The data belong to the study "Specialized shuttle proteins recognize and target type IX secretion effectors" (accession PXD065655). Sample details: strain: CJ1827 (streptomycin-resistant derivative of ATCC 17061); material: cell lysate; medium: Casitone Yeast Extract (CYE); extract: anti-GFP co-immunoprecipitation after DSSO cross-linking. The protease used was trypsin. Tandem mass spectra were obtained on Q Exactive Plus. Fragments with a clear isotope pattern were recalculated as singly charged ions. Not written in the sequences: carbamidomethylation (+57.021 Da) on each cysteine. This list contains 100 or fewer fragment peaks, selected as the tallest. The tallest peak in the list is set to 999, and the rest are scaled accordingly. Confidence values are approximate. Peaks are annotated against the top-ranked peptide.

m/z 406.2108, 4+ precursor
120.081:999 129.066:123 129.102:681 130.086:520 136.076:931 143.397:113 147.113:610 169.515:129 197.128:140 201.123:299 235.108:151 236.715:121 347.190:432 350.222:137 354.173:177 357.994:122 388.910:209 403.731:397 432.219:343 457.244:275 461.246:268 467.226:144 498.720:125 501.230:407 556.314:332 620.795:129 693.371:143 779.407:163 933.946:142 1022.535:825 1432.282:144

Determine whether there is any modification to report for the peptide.
No, none to report.

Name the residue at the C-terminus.
The residue is lysine (K).

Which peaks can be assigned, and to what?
{"147.113": "y1+", "457.244": "y3+", "556.314": "y4+", "693.371": "y5+", "347.190": "y5++", "403.731": "y6++", "461.246": "y7++", "1022.535": "y8+", "501.230": "b4+", "129.102": "y1-H2O+", "130.086": "y1-NH3+", "354.173": "b3-H2O+", "201.123": "internal VT", "467.226": "internal TDLH", "120.081": "immonium F", "136.076": "immonium Y"}

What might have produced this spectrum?
NKEEVTDLHVFYK
ID confidence: 99%
Lower-ranked matches: nothing close

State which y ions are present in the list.
y1, y3, y4, y5, y6, y7 and y8.

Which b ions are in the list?
b4.

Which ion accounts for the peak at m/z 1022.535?
m/z 1022.535 is identified as y8+, representing the last 8 residues (TDLHVFYK), charge 1+.

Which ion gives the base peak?
Ion: immonium F. m/z: 120.081. Corresponds to the immonium ion of phenylalanine.